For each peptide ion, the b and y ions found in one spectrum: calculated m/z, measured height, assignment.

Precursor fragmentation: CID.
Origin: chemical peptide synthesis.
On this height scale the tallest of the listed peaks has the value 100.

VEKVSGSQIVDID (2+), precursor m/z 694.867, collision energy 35
229.118 19 b2
247.129 10 y2
344.187 2 b7^2
357.213 14 b3
362.156 17 y3
456.282 26 b4
461.224 21 y4
464.759 12 b9^2
514.293 17 b10^2
543.314 26 b5
571.806 100 b11^2
574.308 31 y5
580.812 7 y11^2
600.335 21 b6
628.348 81 b12^2
645.333 21 y12^2
687.367 10 b7
702.367 2 y6
789.399 10 y7
815.426 24 b8
846.420 12 y8
928.510 57 b9
933.452 21 y9
1027.578 100 b10
1032.521 17 y10
1142.605 62 b11
1160.616 17 y11

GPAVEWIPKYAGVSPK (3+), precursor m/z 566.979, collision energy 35
226.119 15 b3
244.166 2 y2
325.187 11 b4
331.198 2 y3
361.198 1 y7^2
454.230 4 b5
473.771 33 y9^2
487.287 9 y5
530.313 11 y10^2
558.325 3 y6
606.824 2 b11^2
623.353 30 y11^2
640.309 4 b6
687.874 94 y12^2
721.388 9 y7
728.385 2 b14^2
737.409 75 y13^2
753.393 11 b7
772.927 100 y14^2
776.912 2 b15^2
946.536 14 y9

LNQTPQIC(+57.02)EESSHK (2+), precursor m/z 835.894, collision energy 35
356.193 3 b3
371.204 2 y3
438.679 1 y7^2
457.241 10 b4
458.236 6 y4
559.251 2 y9^2
587.278 4 y5
607.777 12 y10^2
658.301 8 y11^2
682.352 1 b6
716.321 4 y6
722.330 7 y12^2
762.841 7 b13^2
779.352 9 y13^2
795.436 6 b7
876.352 20 y7
955.467 1 b8
989.436 7 y8
1117.494 2 y9
1213.552 3 b10
1214.547 100 y10
1315.595 16 y11
1443.653 1 y12

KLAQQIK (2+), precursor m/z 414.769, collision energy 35
147.113 11 y1
221.145 1 b4^2
242.186 7 b2
258.661 2 y4^2
260.197 4 y2
285.174 3 b5^2
294.179 2 y5^2
313.223 5 b3
341.716 4 b6^2
350.721 4 y6^2
388.255 11 y3
441.282 6 b4
516.314 10 y4
569.341 5 b5
587.351 78 y5
682.425 21 b6
700.435 100 y6

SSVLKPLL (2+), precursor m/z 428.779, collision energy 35
132.102 8 y1
175.071 22 b2
245.186 4 y2
274.140 18 b3
306.689 2 b6^2
342.239 66 y3
363.231 9 b7^2
385.263 6 y7^2
387.224 22 b4
470.334 37 y4
515.319 4 b5
583.418 100 y5
612.372 4 b6
682.486 61 y6
725.456 33 b7

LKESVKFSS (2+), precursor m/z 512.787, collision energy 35
193.082 3 y2
242.186 22 b2
327.676 1 y6^2
340.150 3 y3
343.216 1 b6^2
371.229 17 b3
416.750 6 b7^2
456.245 51 y8^2
458.261 12 b4
460.266 29 b8^2
468.245 25 y4
557.329 16 b5
567.314 19 y5
654.346 36 y6
685.424 17 b6
783.388 100 y7
832.493 10 b7
911.483 2 y8
919.525 3 b8